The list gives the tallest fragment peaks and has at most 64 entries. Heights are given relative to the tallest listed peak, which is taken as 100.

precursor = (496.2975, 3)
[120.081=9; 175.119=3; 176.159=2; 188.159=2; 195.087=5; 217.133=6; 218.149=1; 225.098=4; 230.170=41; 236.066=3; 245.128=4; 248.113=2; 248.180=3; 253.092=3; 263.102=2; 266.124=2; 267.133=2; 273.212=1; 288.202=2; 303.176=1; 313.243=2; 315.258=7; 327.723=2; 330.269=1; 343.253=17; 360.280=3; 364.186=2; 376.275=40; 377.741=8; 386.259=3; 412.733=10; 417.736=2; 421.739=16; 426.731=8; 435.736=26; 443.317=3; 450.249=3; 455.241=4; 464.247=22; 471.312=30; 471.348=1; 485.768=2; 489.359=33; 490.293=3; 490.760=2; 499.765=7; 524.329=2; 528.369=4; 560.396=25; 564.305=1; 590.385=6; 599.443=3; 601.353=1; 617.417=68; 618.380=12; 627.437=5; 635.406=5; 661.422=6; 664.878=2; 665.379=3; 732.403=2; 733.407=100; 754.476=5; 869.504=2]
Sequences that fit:
- [+229.1629]-LQFDHGALK[+229.1629] (confidence 99%)
Mods: a TMT 6/10/11-plex tag on the N-terminus and a TMT 6/10/11-plex tag on K9
Explained intensity: 82%
Cleavages seen: 8 of 8
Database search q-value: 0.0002
Order taken from the database: none
Explained peaks: b4 = 733.407 | y4 = 617.417 | intact tag = 230.170 | y1 = 376.275 | y2 = 489.359 | b2 = 471.312 | b5²⁺ = 435.736 | y3 = 560.396 | b6²⁺ = 464.247 | b1 = 343.253 | b3 = 618.380 | immonium F = 120.081 | y5²⁺ = 377.741 | b5-H2O²⁺ = 426.731 | a1 = 315.258 | b7²⁺ = 499.765 | a3 = 590.385 | HG internal = 195.087 | y5 = 754.476 | DH-CO internal = 225.098 | b6-H2O²⁺ = 455.241 | p-H2O³⁺ = 490.293 | DH internal = 253.092 | a2 = 443.317 | FD internal = 263.102 | HGA internal = 266.124 | y6 = 869.504 | b7-H2O²⁺ = 490.760 | b3-NH3 = 601.353 | y8-NH3²⁺ = 564.305 | y2-H2O = 471.348

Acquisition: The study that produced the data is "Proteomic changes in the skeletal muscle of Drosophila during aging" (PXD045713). The sample derives from Drosophila melanogaster. Experimental condition: run type: fraction series; strain: w1118; material: thorax (skeletal muscle), male; mixed conditions: age 1 week and 8 weeks; fraction: 2. Enzyme used for proteolysis: trypsin. Run on Orbitrap Fusion, fragmented with HCD.